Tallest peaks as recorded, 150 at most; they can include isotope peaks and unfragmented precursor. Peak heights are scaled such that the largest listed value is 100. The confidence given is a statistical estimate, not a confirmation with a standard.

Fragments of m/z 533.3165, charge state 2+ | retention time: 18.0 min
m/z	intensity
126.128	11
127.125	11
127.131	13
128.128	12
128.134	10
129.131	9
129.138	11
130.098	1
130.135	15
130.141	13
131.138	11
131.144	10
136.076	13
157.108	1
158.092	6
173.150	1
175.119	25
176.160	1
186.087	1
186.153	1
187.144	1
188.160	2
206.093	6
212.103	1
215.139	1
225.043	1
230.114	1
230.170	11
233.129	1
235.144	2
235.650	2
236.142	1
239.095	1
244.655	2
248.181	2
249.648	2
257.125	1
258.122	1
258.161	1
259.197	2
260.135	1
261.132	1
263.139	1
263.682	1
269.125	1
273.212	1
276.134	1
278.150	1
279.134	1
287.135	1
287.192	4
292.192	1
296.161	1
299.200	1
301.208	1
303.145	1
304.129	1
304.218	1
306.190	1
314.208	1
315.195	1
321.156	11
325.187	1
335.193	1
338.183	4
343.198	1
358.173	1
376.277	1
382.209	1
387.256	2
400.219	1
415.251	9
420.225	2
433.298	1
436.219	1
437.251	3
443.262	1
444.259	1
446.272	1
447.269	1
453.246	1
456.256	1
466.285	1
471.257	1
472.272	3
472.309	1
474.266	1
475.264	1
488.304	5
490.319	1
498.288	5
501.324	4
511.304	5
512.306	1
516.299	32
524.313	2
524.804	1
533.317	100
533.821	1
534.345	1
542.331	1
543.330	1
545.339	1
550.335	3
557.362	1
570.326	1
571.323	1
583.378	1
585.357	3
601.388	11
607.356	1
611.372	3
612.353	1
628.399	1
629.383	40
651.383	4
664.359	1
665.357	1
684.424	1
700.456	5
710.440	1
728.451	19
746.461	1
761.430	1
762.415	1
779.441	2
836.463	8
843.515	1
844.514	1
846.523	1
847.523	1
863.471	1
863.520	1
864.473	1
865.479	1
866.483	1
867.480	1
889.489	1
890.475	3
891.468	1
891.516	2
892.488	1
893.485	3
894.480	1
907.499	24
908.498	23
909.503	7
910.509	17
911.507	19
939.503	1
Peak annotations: y1 +R = 175.119 | y2 +Y = 338.183 | y3 +V = 437.251 | y4 +L = 550.335 | y5 +T = 651.383 | y6 +Q = 779.441 | b1 +[TMT6plex]-G = 287.192 | b2 +Q = 415.251 | b3 +T = 516.299 | b4 +L = 629.383 | b5 +V = 728.451 | b6 +Y = 891.516 | y1-H2O = 157.108 | y1-NH3 = 158.092 | y2-NH3 = 321.156 | y3-NH3 = 420.225 | y6-H2O = 761.430 | y6-NH3 = 762.415 | b3-H2O = 498.288 | b4-H2O = 611.372 | b4-NH3 = 612.353 | b5-H2O = 710.440 | a1 = 259.197 | a2 = 387.256 | a3 = 488.304 | a4 = 601.388 | a5 = 700.456 | a6 = 863.520 | precursor-H2O(2+) = 524.313 | precursor-NH3(2+) = 524.804 | precursor(2+) = 533.317 | internal TL-CO = 187.144 | internal QT-H2O = 212.103 | internal TL = 215.139 | internal QT = 230.114 | internal VY-CO = 235.144 | internal VY = 263.139 | internal TLV = 314.208 | internal QTL-H2O = 325.187 | internal QTL = 343.198 | imm(Y) = 136.076 | whole tag = 230.170 | reporter ion = 126.128 | reporter ion = 127.125 | reporter ion = 127.131 | reporter ion = 128.128 | reporter ion = 128.134 | reporter ion = 129.131 | reporter ion = 129.138 | reporter ion = 130.135 | reporter ion = 130.141 | reporter ion = 131.138 | reporter ion = 131.144 | precursor(2+) M+1 = 533.821
Putative peptide: [TMT6plex]-GQTLVYR (confidence 0.99)
Formula: C45[13C]4H81N12[15N]O13
Monoisotopic mass: 1064.6181 Da
Share of listed intensity explained: 71%
Backbone bonds with an ion: 6 of 6
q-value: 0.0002
Protein match: Leucine-rich repeat LGI family, member 3 (Lgi3, D3ZN61)
Taxon: Rattus norvegicus
Order not fixed by the main ion series: none

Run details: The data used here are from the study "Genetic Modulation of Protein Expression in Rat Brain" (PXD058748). The sample was prepared from Rattus norvegicus. The proteins had been digested by trypsin. MS instrument: Orbitrap Fusion | fragmentation: HCD.